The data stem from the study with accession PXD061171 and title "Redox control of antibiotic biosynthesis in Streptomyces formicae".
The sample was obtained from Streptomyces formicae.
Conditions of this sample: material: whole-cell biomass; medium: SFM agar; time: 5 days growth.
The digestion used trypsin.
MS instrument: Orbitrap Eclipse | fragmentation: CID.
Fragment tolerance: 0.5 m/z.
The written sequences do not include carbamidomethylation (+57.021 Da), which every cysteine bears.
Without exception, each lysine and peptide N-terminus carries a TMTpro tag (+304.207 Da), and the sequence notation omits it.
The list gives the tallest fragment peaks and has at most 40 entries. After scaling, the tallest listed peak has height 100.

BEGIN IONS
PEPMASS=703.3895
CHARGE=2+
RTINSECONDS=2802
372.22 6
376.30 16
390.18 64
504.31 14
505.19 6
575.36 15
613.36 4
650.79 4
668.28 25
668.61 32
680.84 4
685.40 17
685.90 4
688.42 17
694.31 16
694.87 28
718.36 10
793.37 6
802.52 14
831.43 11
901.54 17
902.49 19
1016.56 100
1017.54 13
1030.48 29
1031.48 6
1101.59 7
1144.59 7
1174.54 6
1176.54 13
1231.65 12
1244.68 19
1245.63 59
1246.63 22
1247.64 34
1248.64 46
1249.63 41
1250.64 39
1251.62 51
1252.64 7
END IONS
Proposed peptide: AQALNVDQSR (almost certain, 99%)
Modified residues: only the fixed ones; Theoretical neutral mass: 1404.7646 Da; Error: -0.1 ppm; Cleavages seen: 9 of 9; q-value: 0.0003; From protein: Putative DNA-binding protein (KY5_3491, A0A291Q9Y5); Location: 264-273; Organism: Streptomyces formicae; Precursor neutral mass: 1404.764 Da; Order not fixed by the main ion series: none
Matched peaks:
- y3-H2O+, 372.22
- b1+, 376.30
- y3+, 390.18
- b2+, 504.31
- y4+, 505.19
- b3+, 575.36
- b4+, 688.42
- parent-H2O++, 694.31
- y6+, 718.36
- b5+, 802.52
- y7+, 831.43
- b6+, 901.54
- y8+, 902.49
- b7+, 1016.56
- b7+ iso1, 1017.54
- y9+, 1030.48
- y9+ iso1, 1031.48
- b8+, 1144.59
- b9+, 1231.65